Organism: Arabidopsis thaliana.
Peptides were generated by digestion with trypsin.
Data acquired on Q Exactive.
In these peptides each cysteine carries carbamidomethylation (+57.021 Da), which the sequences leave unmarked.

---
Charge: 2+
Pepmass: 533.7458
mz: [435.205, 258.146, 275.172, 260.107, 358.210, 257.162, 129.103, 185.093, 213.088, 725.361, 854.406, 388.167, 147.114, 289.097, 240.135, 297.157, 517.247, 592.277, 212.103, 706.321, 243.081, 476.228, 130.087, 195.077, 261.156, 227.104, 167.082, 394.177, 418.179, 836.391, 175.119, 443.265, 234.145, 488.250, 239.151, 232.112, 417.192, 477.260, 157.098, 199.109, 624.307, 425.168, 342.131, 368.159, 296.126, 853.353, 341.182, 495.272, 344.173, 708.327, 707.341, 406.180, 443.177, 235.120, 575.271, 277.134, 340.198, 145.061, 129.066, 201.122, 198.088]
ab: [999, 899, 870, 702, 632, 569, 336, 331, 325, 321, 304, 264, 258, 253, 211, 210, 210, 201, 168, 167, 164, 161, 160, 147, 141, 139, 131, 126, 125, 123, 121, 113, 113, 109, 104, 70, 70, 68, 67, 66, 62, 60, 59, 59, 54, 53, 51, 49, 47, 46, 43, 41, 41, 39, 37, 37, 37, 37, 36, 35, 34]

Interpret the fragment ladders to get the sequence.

Given a precursor m/z of 533.7458 and a charge of 2+, the neutral mass equals 1065.477 Da.

y series, C-terminal residue first, counted from water plus a proton (19.018):
y1 147.114: +128.096 = K
y2 261.156: +114.042 = N
y3 358.210: +97.054 = P
y4 495.272: +137.062 = H
y5 624.307: +129.035 = E
y6 725.361: +101.054 = T
y7 854.406: +129.045 = E
Going from the last y ion to the whole peptide (MH+): 212.08 = a gap that may be D + P (this step gives no order)

b series, reading in from the N-terminus, initial value a proton (1.007):
b2 213.088: +212.081 = a gap that may be D + P (this step gives no order)
b3 342.131: +129.043 = E
b4 443.177: +101.046 = T

The steps fix [gap 212.081]ETEHPNK, where a mass stands for residues that they leave open.

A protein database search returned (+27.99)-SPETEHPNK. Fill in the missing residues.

(+27.99)-SP weighs 212.080, for the gap of 212.081.
Calculated mass 1065.473 Da; observed 1065.477 Da.

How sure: high, 85%
Fragment assignments:
m/z 358.210: y3
m/z 129.103: y1-H2O
m/z 185.093: a2
m/z 213.088: b2
m/z 725.361: y6
m/z 854.406: y7
m/z 147.114: y1
m/z 476.228: y8²⁺
m/z 130.087: y1-NH3
m/z 195.077: b2-H2O
m/z 261.156: y2
m/z 836.391: y7-H2O
m/z 477.260: y4-H2O
m/z 624.307: y5
m/z 425.168: b4-H2O
m/z 342.131: b3
m/z 368.159: int(TEH)
m/z 341.182: y3-NH3
m/z 495.272: y4
m/z 708.327: y6-NH3
m/z 707.341: y6-H2O
m/z 443.177: b4
m/z 340.198: y3-H2O